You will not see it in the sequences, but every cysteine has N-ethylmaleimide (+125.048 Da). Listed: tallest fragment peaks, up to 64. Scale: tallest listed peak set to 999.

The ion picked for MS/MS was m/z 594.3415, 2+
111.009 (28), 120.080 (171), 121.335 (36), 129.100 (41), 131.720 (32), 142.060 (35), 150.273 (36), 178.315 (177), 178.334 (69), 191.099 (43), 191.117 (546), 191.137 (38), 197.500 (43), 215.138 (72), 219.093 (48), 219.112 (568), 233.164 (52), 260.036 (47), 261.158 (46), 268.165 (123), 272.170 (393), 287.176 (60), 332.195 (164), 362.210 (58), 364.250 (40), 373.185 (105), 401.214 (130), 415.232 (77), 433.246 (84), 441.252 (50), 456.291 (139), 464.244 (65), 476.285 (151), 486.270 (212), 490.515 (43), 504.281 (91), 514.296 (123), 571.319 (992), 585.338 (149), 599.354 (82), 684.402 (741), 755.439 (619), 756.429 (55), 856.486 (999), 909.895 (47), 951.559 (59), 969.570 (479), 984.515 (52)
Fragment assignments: 272.170 = y2 | 401.214 = y3 | 514.296 = y4 | 571.319 = y5 | 684.402 = y6 | 755.439 = y7 | 856.486 = y8 | 969.570 = y9 | 219.112 = b2 | 332.195 = b3 | 433.246 = b4 | 504.281 = b5 | 951.559 = y9-H2O | 476.285 = y9-H2O(2+) | 415.232 = b4-H2O | 486.270 = b5-H2O | 599.354 = b6-H2O | 191.117 = a2 | 585.338 = p-H2O(2+) | 215.138 = int. LT | 233.164 = int. FL-CO | 261.158 = int. FL | 362.210 = int. FLT | 120.080 = imm F
Ranking: {"AFLTALGLEPR": 0.99}
Formula: C55H90N14O15; Calculated monoisotopic mass: 1186.6710 Da; Bond coverage: 8 of 10; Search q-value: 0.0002; Protein: Protein arginine methyltransferase NDUFAF7 (FGENESH: predicted gene_1.70, A0A0K3C3Q9); Organism: Rhodotorula toruloides

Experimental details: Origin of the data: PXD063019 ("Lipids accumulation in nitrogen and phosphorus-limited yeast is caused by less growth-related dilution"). The study covers Yarrowia lipolytica and Rhodotorula toruloides. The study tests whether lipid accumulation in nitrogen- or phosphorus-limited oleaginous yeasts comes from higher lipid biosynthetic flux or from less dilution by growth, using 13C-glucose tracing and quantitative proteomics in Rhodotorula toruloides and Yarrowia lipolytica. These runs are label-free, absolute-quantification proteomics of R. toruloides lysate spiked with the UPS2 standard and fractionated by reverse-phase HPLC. The sample: strain: IFO0880; material: cells; method: label-free data-dependent acquisition, Orbitrap Fusion Lumos. Protein cleavage by trypsin. Fragment ions were generated by HCD.